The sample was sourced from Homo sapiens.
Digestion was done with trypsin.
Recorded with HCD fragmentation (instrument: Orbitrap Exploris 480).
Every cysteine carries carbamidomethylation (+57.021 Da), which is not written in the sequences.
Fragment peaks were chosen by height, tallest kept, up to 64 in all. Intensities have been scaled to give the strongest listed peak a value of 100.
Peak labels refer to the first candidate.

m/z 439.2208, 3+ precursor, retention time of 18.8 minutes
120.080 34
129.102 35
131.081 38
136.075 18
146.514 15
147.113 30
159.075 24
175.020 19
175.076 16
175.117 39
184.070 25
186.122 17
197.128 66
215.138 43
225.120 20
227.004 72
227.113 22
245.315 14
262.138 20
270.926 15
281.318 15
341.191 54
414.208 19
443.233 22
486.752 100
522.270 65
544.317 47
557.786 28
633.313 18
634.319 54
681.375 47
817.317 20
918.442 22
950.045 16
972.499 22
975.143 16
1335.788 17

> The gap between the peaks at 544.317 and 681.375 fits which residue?
The residue matching the gap of 137.058 is histidine (H), residue mass 137.059.

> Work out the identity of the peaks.
y1 175.117, y4 544.317, y5 681.375, y5++ 341.191, y7++ 443.233, y8 972.499, y8++ 486.752, y9++ 522.270, y10++ 557.786, b3-H2O 184.070, int(SA-CO) 131.081, int(SA) 159.075, Imm-F 120.080

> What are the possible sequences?
GGSAASGFHQQLR [high, 99%]